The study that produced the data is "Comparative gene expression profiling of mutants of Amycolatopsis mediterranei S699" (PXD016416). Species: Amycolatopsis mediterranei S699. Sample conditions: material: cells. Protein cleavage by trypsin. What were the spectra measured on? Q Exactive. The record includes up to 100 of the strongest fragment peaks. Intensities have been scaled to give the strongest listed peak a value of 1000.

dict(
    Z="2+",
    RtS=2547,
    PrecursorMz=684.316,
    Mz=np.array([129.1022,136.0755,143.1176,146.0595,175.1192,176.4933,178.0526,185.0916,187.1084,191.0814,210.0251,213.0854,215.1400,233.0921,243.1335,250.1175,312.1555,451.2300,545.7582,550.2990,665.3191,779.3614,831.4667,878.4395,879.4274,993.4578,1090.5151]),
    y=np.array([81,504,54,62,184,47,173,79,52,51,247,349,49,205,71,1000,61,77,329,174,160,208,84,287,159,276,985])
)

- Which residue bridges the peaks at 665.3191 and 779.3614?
  The step is 114.0423; asparagine (N) has residue mass 114.0429 and matches it.

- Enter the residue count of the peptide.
  11 residues long.

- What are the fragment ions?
  136.0755 = immonium Y, 175.1192 = y(1), 185.0916 = internal PD-CO, 213.0854 = internal PD, 250.1175 = a(2), 312.1555 = internal PDV, 451.2300 = y(3), 545.7582 = y(9)++, 550.2990 = y(4), 665.3191 = y(5), 779.3614 = y(6), 878.4395 = y(7), 993.4578 = y(8), 1090.5151 = y(9)

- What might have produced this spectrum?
  NYPDVNDVFER (prob. 99%)